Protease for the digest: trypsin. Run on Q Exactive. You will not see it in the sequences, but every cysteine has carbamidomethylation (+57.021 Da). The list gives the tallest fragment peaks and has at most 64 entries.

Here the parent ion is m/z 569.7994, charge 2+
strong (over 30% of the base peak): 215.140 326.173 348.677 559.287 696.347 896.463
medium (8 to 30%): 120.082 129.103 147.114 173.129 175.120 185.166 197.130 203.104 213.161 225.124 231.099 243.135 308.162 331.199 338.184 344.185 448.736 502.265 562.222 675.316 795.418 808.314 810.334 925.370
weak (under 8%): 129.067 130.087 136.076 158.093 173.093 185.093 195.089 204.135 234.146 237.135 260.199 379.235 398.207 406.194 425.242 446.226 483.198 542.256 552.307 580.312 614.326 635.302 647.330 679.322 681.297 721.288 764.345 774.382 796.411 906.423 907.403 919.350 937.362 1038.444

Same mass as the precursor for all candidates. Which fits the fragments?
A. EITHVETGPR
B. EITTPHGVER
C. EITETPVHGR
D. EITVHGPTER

D. Matched b and y ion counts: 9 for A, 7 for B, 7 for C and 12 for D.

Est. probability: 99%
Fragment ions:
175.12: y1
502.27: y4
559.29: y5
696.35: y6
348.68: y6²⁺
795.42: y7
398.21: y7²⁺
896.46: y8
448.74: y8²⁺
243.14: b2
344.19: b3
580.31: b5
158.09: y1-NH3
542.26: y5-NH3
679.32: y6-NH3
225.12: b2-H2O
326.17: b3-H2O
425.24: b4-H2O
215.14: a2
195.09: int. HG
203.10: int. TE-CO
231.10: int. TE
237.14: int. VH
338.18: int. TVH